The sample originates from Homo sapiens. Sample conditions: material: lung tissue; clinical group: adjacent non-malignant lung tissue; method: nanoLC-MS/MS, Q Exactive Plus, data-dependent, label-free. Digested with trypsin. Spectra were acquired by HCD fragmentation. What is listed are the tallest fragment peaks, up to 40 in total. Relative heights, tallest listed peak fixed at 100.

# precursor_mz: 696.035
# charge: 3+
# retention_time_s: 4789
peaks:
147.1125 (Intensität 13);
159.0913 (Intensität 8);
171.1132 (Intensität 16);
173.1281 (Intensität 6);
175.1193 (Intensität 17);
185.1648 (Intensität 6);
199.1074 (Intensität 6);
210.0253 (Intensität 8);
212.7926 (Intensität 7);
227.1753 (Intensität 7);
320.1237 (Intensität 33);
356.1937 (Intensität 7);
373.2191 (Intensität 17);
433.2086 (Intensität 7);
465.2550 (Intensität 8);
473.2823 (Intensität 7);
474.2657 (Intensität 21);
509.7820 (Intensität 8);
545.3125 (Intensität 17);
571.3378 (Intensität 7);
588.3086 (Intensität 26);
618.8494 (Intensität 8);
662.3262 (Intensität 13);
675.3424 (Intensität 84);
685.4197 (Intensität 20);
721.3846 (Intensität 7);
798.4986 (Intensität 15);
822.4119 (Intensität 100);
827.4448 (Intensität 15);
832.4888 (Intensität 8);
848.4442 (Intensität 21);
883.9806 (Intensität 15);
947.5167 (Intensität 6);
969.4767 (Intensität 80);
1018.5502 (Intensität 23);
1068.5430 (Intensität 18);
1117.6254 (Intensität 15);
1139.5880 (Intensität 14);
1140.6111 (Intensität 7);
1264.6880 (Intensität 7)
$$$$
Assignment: N(+0.98)GFLMRKVAVFFSNTPTR
Confidence in the match: very high, 99%
Modifications: deamidation on N1 | Elemental formula: C95H148N26O25S | Theoretical neutral mass: 2085.0830 Da | Explained intensity: 78% | Bonds covered: 12 of 17 | Source protein: Collagen alpha-3(VI) chain (COL6A3, P12111) | Location: 2504-2521 | Neutral mass: 2085.083 Da | Order not shown by the fragments: N1-F3, M5-K7, P16-T17
Peak identities:
m/z 171.1132: internal VA
m/z 175.1193: y1+
m/z 199.1074: internal TP
m/z 320.1237: b3+
m/z 356.1937: y3-NH3+
m/z 373.2191: y3+
m/z 433.2086: b4+
m/z 465.2550: b8-H2O++
m/z 474.2657: y4+
m/z 509.7820: b9++
m/z 588.3086: y5+
m/z 675.3424: y6+
m/z 822.4119: y7+
m/z 827.4448: y14++
m/z 848.4442: b7+
m/z 883.9806: y15++
m/z 947.5167: b8+
m/z 969.4767: y8+
m/z 1018.5502: b9+
m/z 1068.5430: y9+
m/z 1117.6254: b10+
m/z 1139.5880: y10+
m/z 1264.6880: b11+